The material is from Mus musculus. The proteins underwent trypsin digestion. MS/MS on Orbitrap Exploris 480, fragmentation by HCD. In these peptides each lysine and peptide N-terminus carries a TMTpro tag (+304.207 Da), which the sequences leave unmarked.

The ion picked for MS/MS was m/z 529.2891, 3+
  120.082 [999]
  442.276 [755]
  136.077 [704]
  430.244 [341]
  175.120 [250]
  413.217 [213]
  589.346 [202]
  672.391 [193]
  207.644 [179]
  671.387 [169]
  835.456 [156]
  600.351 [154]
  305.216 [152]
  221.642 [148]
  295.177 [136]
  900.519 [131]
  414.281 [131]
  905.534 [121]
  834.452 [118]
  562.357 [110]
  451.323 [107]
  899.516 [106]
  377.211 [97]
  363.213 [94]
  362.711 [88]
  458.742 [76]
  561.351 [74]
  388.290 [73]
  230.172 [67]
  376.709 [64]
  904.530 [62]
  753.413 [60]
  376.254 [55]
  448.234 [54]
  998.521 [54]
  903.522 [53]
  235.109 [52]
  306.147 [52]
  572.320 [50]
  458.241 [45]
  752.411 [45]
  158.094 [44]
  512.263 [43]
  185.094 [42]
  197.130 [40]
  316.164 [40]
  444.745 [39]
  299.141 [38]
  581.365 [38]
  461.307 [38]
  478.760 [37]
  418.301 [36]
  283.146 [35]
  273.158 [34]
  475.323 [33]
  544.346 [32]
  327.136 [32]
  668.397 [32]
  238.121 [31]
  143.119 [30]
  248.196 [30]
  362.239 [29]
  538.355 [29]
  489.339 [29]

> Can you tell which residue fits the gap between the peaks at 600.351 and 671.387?
The spacing comes out at 71.036. That corresponds to alanine (A), residue mass 71.037.

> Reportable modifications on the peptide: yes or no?
No modifications to list.

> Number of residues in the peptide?
It contains 11 residues.

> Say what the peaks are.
{"120.08": "imm(F)", "136.08": "imm(Y)", "158.09": "y1-NH3", "175.12": "y1", "185.09": "int PS", "197.13": "int VP", "221.64": "b1 2+", "235.11": "int YA", "295.18": "b2 2+", "299.14": "int YY-CO", "305.22": "tag ion", "306.15": "int YAA", "316.16": "y3-NH3", "327.14": "int YY", "376.71": "b3 2+", "413.22": "y4-NH3", "414.28": "a1", "430.24": "y4", "442.28": "b1", "458.24": "b4 2+", "561.35": "a2", "589.35": "b2", "600.35": "y6", "671.39": "y7", "752.41": "b3", "834.45": "y8"}

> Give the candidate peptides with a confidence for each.
1. HFYYAAVPSAR | 0.99

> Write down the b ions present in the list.
b1, b2, b3 and b4.

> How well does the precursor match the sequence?
From the calculated m/z, 529.2864, an error of +5.1 ppm follows.

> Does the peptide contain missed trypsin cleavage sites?
No site was missed.